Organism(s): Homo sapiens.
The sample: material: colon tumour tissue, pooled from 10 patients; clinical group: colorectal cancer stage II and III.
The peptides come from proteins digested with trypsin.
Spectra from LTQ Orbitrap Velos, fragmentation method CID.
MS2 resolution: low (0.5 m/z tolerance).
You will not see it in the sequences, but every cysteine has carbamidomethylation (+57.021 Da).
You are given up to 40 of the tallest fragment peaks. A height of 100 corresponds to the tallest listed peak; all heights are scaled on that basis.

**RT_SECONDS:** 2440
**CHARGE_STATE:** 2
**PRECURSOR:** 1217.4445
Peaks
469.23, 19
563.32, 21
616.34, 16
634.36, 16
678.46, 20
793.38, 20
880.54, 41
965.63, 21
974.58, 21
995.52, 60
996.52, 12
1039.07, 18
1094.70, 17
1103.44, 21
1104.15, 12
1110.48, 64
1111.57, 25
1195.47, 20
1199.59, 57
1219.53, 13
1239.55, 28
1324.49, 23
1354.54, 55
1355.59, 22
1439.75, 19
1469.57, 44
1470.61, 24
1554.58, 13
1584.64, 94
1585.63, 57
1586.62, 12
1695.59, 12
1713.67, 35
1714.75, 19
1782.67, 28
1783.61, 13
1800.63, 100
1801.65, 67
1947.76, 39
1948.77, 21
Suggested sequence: EVEEFSEDDDEDDSDDSEAEK - 0.99
Elemental formula: C95H136N22O53 | Theoretical neutral mass: 2432.8623 Da | Precursor error: +5.0 ppm | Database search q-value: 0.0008 | Protein match: WW domain-binding protein 11 (WBP11, Q9Y2W2) | Position in protein: 348-368 | Species: Homo sapiens | Measured neutral mass: 2432.874 Da | Residues whose order the peaks leave open: E1-V2, S17-K21
What each peak is:
  1800.63 y16
  1584.64 y14
  1801.65 y16+i
  1110.48 y10
  995.52 y9
  1585.63 y14+i
  1354.54 y12
  1469.57 y13
  880.54 y8
  1947.76 y17
  1713.67 y15
  1239.55 y11
  1782.67 y16-18
  1111.57 y10+i
  1470.61 y13+i
  1324.49 b11
  1355.59 y12+i
  974.58 y17^2
  1103.44 y19^2
  965.63 y17-18^2 or b8
  563.32 y5
  1948.77 y17+i
  793.38 y7
  678.46 y6
  1195.47 b10
  469.23 b4-18
  1439.75 b12
  1714.75 y15+i
  1039.07 y18^2
  1094.70 y19-18^2
  634.36 b5
  616.34 b5-18
  1554.58 b13
  1695.59 y15-18
  996.52 y9+i